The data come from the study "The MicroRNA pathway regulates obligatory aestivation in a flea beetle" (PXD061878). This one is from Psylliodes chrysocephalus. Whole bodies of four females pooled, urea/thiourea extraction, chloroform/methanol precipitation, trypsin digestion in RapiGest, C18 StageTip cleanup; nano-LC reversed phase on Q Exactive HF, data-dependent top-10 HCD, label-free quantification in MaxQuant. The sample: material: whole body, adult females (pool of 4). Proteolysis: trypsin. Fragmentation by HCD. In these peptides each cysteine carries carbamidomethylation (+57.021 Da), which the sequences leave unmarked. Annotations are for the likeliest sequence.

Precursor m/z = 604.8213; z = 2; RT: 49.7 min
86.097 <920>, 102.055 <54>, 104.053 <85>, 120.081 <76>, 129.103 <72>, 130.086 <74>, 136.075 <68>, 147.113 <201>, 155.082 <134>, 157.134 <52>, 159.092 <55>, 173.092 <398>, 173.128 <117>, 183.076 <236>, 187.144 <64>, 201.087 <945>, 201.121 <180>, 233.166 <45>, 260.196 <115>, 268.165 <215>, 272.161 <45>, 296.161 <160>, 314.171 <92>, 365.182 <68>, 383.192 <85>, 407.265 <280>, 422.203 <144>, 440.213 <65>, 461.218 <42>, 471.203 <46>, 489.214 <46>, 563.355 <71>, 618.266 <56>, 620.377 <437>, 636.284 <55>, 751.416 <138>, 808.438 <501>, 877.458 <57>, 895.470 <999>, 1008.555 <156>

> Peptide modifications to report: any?
None.

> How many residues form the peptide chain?
12 amino acid residues.

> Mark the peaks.
147.113 -> y1; 260.196 -> y2; 407.265 -> y3; 563.355 -> y5; 620.377 -> y6; 751.416 -> y7; 808.438 -> y8; 895.470 -> y9; 1008.555 -> y10; 201.087 -> b2; 314.171 -> b3; 129.103 -> y1-H2O; 130.086 -> y1-NH3; 877.458 -> y9-H2O; 183.076 -> b2-H2O; 296.161 -> b3-H2O; 383.192 -> b4-H2O; 440.213 -> b5-H2O; 102.055 -> a1; 173.092 -> a2; 272.161 -> AIS internal; 86.097 -> imm(L/I); 104.053 -> imm(M); 120.081 -> imm(F)

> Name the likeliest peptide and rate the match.
EAISGMGGVFLK
Posterior probability: 99%
Alternatives: n/a

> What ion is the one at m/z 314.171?
Identity of m/z 314.171: b3 - the first 3 residues (EAI), charge 1+.

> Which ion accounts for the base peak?
m/z 895.470, ion y9, the last 9 residues (SGMGGVFLK), charge 1+.